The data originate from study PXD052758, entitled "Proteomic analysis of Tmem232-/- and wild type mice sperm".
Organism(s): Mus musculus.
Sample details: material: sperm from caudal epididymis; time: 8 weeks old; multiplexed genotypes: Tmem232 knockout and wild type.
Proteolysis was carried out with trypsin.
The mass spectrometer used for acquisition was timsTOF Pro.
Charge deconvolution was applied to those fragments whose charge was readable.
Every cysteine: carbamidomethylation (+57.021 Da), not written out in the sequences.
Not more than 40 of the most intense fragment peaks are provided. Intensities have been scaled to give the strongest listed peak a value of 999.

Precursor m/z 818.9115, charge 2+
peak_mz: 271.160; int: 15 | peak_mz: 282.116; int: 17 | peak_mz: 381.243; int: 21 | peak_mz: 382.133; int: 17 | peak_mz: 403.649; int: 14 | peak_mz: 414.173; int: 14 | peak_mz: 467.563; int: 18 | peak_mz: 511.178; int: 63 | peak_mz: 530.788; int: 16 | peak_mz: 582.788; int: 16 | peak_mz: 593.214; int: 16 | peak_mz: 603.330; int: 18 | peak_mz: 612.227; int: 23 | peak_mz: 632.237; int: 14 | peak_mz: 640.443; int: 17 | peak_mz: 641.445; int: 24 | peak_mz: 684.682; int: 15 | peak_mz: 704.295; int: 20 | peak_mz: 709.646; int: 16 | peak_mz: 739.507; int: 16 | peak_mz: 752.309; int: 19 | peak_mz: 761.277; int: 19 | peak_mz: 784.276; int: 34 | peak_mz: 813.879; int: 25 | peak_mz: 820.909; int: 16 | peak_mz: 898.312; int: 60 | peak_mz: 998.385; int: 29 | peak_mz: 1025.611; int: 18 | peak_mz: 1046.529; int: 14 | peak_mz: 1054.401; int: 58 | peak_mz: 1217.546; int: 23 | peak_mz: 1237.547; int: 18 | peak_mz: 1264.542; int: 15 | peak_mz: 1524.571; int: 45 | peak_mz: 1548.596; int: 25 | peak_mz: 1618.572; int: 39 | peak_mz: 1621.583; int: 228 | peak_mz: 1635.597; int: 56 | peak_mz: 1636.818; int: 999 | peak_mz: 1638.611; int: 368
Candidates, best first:
* HN(+0.98)EETGDNVGPLIIK, probability 85%
* none of these, probability 15%
PTMs: deamidation on N2 | Calculated monoisotopic mass: 1635.8104 Da | Error: -1.2 ppm | Backbone bonds with an ion: 8 of 14 | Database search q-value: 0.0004 | Measured neutral mass: 1635.808 Da | Residues whose order the peaks leave open: H1-E3, G6-D7, P11-L12, I13-K15
Fragment assignments:
640.44	y6
739.51	y7
1025.61	y10
382.13	b3
511.18	b4
612.23	b5
784.28	b7
898.31	b8
1054.40	b10
1264.54	b12
1636.82	p